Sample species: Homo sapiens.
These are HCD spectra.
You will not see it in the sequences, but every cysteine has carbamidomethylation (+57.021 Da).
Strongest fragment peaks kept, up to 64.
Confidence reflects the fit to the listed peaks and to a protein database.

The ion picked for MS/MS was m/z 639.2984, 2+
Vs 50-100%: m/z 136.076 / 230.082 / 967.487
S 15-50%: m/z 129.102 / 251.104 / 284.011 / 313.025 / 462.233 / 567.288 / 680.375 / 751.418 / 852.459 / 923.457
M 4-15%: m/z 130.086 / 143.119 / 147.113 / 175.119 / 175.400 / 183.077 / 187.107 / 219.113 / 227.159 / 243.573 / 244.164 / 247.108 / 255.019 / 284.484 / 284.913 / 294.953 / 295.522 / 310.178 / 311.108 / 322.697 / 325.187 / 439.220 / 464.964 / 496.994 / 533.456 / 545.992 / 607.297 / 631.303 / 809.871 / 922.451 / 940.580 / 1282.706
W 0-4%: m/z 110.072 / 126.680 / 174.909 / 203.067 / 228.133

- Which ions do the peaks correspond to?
  136.076 -> imm Y; 175.119 -> y1; 247.108 -> b2-CH4SO; 311.108 -> b2; 567.288 -> y4; 607.297 -> p-CH4SO++; 680.375 -> y5; 751.418 -> y6; 852.459 -> y7; 967.487 -> y8

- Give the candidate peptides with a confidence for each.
  YM[+15.9949]DTAIQTYR
How sure: very strong, 99%

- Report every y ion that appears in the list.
  y1, y4, y5, y6, y7 and y8.

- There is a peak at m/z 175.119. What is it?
  The peak at m/z 175.119 is y1: the last residue (R), charge 1+.